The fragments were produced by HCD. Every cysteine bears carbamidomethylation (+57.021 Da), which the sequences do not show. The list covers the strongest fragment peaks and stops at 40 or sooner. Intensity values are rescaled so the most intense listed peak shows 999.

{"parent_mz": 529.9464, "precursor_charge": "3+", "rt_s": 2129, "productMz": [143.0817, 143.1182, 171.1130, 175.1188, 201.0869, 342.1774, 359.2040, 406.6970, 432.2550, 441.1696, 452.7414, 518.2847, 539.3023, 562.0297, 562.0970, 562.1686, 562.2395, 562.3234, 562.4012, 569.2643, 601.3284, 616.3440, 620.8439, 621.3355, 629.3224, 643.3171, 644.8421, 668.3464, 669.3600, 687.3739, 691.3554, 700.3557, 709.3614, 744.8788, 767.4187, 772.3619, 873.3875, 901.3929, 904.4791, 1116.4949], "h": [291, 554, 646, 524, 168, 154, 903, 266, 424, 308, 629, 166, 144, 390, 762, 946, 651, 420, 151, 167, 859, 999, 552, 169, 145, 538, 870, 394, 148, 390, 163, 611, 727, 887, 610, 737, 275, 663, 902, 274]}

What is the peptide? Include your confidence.
VAESPTVHVEVHQR
Est. probability: 0.99

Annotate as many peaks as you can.
y1 = 175.1188, y4 = 539.3023, y5 = 668.3464, y6 = 767.4187, y7 = 904.4791, y7++ = 452.7414, y10++ = 601.3284, y11++ = 644.8421, y12++ = 709.3614, y13++ = 744.8788, b2 = 171.1130, y12-H2O++ = 700.3557, a2 = 143.1182, AE internal = 201.0869

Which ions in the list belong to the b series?
b2.